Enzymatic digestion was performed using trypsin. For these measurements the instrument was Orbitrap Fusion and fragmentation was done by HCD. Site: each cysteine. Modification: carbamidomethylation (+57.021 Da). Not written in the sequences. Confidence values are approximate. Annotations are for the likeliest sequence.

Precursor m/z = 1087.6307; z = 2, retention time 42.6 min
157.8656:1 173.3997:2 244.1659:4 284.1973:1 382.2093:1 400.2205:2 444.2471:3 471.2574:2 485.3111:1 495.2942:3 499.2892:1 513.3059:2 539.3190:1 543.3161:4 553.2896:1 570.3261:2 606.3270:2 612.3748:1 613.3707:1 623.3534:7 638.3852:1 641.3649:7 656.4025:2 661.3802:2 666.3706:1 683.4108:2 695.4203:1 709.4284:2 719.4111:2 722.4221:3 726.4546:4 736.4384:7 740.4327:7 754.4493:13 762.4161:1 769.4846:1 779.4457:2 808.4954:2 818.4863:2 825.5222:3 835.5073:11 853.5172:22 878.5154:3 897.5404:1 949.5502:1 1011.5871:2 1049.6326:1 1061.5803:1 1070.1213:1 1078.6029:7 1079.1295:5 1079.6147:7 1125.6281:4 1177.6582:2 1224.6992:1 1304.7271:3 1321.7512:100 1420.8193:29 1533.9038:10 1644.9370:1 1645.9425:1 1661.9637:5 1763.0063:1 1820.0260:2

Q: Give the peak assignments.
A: 244.1659: y(2), 284.1973: b(3), 400.2205: internal GTQI, 444.2471: y(4), 485.3111: a(6), 495.2942: b(6)-18, 513.3059: b(6), 543.3161: y(5), 613.3707: a(7), 623.3534: b(7)-18, 638.3852: y(6)-18, 641.3649: b(7), 656.4025: y(6), 661.3802: y(13)^2+, 726.4546: a(8), 736.4384: b(8)-18, 754.4493: b(8), 769.4846: y(7), 825.5222: a(9), 835.5073: b(9)-18, 853.5172: b(9), 897.5404: y(9), 1011.5871: y(10), 1049.6326: b(11), 1079.1295: precursor-17^2+, 1125.6281: y(11), 1224.6992: y(12), 1304.7271: y(13)-17, 1321.7512: y(13), 1420.8193: y(14), 1533.9038: y(15), 1644.9370: y(16)-17, 1645.9425: y(16)-17 iso1, 1661.9637: y(16), 1763.0063: y(17), 1820.0260: y(18)

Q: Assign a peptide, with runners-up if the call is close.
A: LGLAGTQIVPVNNGALIVAEPK [99%]

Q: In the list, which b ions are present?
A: b3, b6, b7, b8, b9 and b11.

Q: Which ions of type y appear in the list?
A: y2, y4, y5, y6, y7, y9, y10, y11, y12, y13, y14, y15, y16, y17 and y18.

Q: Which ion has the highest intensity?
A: That peak, m/z 1321.7512, is y(13): the last 13 residues (PVNNGALIVAEPK), charge 1+.

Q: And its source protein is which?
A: Uncharacterized protein (FEAC_30370, A0A0D8FPM5), residues 397 to 418.